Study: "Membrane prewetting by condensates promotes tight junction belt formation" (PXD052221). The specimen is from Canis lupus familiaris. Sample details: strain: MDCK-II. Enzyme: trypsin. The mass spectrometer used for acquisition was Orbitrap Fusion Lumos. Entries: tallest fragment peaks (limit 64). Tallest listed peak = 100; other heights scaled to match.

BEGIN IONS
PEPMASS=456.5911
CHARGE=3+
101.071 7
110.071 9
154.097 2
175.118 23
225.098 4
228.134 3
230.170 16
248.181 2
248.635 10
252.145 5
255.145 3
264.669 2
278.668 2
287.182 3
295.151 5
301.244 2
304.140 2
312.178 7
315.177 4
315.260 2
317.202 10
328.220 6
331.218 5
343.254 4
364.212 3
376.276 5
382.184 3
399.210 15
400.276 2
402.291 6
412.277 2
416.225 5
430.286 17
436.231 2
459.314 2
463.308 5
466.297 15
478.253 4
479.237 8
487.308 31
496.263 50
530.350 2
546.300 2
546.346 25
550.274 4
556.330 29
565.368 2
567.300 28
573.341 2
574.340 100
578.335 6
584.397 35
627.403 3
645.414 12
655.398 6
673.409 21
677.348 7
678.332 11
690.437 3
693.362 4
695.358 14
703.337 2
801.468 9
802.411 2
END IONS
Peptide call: [+229.1629]-SLGSVQAPSHR
Probability correct: 99%
Modified residues: a TMT 6/10/11-plex tag on the N-terminus | Molecular formula: C55[13C]4H99N18[15N]O18 | Cleavages seen: 10 of 10 | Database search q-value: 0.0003 | Residues whose order the peaks leave open: none
Peaks accounted for:
101.071,immonium Q
110.071,immonium H
175.118,y1
225.098,internal-SH
228.134,internal-VQ
230.170,cleaved tag
248.635,y4++
295.151,y2-NH3
312.178,y2
317.202,b1
382.184,y3-NH3
399.210,y3
402.291,a2
412.277,b2-H2O
430.286,b2
459.314,a3
478.253,y4-H2O
479.237,y4-NH3
487.308,b3
496.263,y4
546.346,a4
550.274,y5-NH3
556.330,b4-H2O
567.300,y5
574.340,b4
645.414,a5
655.398,b5-H2O
673.409,b5
677.348,y6-H2O
678.332,y6-NH3
695.358,y6
801.468,b6